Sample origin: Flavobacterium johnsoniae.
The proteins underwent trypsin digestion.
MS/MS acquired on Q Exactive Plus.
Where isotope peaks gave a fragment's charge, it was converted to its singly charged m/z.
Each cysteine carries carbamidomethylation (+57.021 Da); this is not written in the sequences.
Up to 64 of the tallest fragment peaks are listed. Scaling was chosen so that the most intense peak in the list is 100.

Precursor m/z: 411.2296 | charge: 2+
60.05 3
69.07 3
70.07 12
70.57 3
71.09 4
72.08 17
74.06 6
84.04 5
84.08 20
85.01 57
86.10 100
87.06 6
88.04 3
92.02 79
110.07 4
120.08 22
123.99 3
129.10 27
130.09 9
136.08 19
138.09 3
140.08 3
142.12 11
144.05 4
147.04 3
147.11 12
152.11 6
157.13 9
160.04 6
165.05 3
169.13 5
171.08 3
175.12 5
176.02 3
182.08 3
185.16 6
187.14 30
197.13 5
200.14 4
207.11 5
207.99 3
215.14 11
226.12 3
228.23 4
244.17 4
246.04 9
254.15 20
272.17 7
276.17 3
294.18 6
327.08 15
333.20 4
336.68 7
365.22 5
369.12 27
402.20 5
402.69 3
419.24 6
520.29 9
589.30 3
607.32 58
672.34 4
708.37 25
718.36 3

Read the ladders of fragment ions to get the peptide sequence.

Precursor neutral mass is 820.445 Da (m/z 411.2296, charge state 2+).

Reading from the C-terminal end, the y series starts at water plus a proton (19.018):
y1 175.12: +156.10 = R
y2 272.17: +97.05 = P
y3 419.24: +147.07 = F
y4 520.29: +101.05 = T
y5 607.32: +87.03 = S
y6 708.37: +101.05 = T
Gap from the last y ion to MH+: 113.08 = L/I

The peptide that matches is LTSTFPR, with a calculated mass of 820.444 Da. The mass differences alone cannot distinguish L from I.

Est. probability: 99%
Peak annotations: 60.05 immonium S, 70.07 immonium P, 74.06 immonium T, 86.10 immonium L/I, 120.08 immonium F, 175.12 y1, 187.14 a2, 197.13 b2-H2O, 215.14 b2, 272.17 y2, 419.24 y3, 520.29 y4, 589.30 y5-H2O, 607.32 y5, 708.37 y6